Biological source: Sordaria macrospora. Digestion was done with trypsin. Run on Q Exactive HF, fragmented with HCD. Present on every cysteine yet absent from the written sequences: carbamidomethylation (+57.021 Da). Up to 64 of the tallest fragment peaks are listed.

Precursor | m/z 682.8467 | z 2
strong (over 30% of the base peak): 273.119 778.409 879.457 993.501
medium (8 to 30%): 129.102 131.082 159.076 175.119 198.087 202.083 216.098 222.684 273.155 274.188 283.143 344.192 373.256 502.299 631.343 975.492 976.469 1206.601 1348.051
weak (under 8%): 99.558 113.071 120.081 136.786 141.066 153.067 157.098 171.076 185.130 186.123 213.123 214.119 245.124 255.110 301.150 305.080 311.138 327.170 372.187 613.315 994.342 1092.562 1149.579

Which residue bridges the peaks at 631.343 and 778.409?
The gap amounts to 147.066; the matching residue is phenylalanine (F) at residue mass 147.068.

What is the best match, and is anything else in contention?
ASGGVNTFEEVVR
Chance of being right: 99%

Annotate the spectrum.
120.08 immonium F, 129.10 internal GV-CO, 131.08 a2, 141.07 b2-H2O, 157.10 internal GV, 159.08 b2, 175.12 y1, 186.12 internal VN-CO, 198.09 b3-H2O, 202.08 internal SGG, 214.12 internal VN, 216.10 b3, 245.12 a4, 255.11 b4-H2O, 273.12 b4, 274.19 y2, 301.15 internal SGGV, 344.19 a5, 372.19 b5, 373.26 y3, 502.30 y4, 631.34 y5, 778.41 y6, 879.46 y7, 975.49 y8-H2O, 976.47 y8-NH3, 993.50 y8, 1092.56 y9, 1149.58 y10, 1206.60 y11